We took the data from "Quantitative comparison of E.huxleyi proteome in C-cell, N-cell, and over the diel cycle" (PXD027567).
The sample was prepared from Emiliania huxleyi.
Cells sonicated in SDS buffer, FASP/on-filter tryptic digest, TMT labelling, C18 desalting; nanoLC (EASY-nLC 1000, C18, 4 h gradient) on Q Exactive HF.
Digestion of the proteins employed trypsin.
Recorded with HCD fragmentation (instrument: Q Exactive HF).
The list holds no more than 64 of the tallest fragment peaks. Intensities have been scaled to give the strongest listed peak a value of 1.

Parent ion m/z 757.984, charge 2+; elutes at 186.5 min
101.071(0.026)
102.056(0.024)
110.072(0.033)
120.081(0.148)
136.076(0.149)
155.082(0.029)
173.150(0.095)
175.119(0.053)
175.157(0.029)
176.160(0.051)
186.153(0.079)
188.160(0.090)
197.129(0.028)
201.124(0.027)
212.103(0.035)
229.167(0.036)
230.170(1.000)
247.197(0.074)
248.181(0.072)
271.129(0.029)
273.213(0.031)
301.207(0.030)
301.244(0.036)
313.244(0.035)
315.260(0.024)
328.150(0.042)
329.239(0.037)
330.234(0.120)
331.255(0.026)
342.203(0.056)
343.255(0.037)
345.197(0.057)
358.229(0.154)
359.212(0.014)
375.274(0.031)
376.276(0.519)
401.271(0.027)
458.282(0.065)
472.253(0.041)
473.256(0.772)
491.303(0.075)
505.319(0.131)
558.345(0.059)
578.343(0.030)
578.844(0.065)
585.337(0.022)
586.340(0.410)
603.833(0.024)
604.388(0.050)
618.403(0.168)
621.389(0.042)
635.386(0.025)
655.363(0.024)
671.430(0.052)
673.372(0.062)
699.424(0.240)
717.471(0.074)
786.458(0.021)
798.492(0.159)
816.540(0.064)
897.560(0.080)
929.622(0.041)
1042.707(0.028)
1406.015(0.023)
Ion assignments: 376.276 -> y1 +K(tmt); 505.319 -> y2 +E; 618.403 -> y3 +L; 717.471 -> y4 +V; 816.540 -> y5 +V; 929.622 -> y6 +I; 1042.707 -> y7 +L; 358.229 -> b1 +(tmt)-Q; 473.256 -> b2 +D; 586.340 -> b3 +L; 699.424 -> b4 +I; 798.492 -> b5 +V; 897.560 -> b6 +V; 330.234 -> a1; 558.345 -> a3; 671.430 -> a4; 342.203 -> int. DLI; 101.071 -> imm Q; 102.056 -> imm E; 230.170 -> whole tag
Candidates, best first:
1. (tmt)-QDLIVVLEK(tmt): 99%
Mods: a TMT 6/10/11-plex tag on the N-terminus and a TMT 6/10/11-plex tag on K9; Elemental formula: C64[13C]8H125N13[15N]2O19; Protein: CobW C-terminal domain-containing protein (EMIHUDRAFT_43480, R1CWH2); Taxon: Emiliania huxleyi; Residues the ladder does not order: none